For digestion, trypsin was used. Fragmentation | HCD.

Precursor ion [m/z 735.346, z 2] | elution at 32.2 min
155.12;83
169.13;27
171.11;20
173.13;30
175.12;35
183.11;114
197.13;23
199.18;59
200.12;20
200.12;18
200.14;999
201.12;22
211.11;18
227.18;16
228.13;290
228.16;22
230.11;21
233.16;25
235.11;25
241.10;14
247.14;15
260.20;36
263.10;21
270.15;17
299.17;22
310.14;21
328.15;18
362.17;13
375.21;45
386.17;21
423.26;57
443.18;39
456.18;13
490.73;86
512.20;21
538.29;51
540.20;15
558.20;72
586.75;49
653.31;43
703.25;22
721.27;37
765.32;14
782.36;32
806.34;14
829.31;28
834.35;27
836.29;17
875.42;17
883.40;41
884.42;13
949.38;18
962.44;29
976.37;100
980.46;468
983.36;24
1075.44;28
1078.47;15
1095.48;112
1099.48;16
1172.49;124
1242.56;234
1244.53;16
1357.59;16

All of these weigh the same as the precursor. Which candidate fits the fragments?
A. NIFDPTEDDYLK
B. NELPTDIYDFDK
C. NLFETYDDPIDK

A, NIFDPTEDDYLK. Matched b and y ions: 12 for A, 0 for B and 4 for C.

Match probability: 99%
Peak annotations:
200.14	a2
980.46	y8
228.13	b2
1242.56	y10
1095.48	y9
490.73	y8++
558.20	int(PTEDD)
423.26	y3
538.29	y4
375.21	b3
653.31	y5
883.40	y7
443.18	int(DPTE)
721.27	int(PTEDDY)
260.20	y2
782.36	y6
962.44	y8-H2O
235.11	int(FD-CO)
310.14	int(PTE-H2O)
263.10	int(FD)
211.11	b2-NH3
328.15	int(PTE)
1078.47	y9-NH3